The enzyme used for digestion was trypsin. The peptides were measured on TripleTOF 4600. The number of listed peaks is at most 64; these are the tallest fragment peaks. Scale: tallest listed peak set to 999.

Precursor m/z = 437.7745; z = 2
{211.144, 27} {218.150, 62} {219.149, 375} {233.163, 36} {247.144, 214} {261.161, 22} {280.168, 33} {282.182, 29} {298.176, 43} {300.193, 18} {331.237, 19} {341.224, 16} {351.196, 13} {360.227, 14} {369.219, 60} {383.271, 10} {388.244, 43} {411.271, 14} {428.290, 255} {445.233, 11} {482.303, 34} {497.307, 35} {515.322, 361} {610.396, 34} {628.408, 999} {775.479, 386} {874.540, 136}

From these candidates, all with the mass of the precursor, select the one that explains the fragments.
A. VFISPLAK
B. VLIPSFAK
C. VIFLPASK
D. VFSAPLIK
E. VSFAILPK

Answer: A
b and y ions that find a matching peak: 9 for A, 3 for B, 4 for C, 4 for D and 2 for E.

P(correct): 0.99
Fragment ions: {"int. PL": 211.144, "y2": 218.150, "a2": 219.149, "b2": 247.144, "int. FI": 261.161, "int. ISP-18": 280.168, "int. PLA": 282.182, "int. ISP": 298.176, "y3": 331.237, "b3": 360.227, "int. SPLA": 369.219, "y7(2+)": 388.244, "y4-17": 411.271, "y4": 428.290, "y5-18": 497.307, "y5": 515.322, "y6-18": 610.396, "y6": 628.408, "y7": 775.479, "p": 874.540}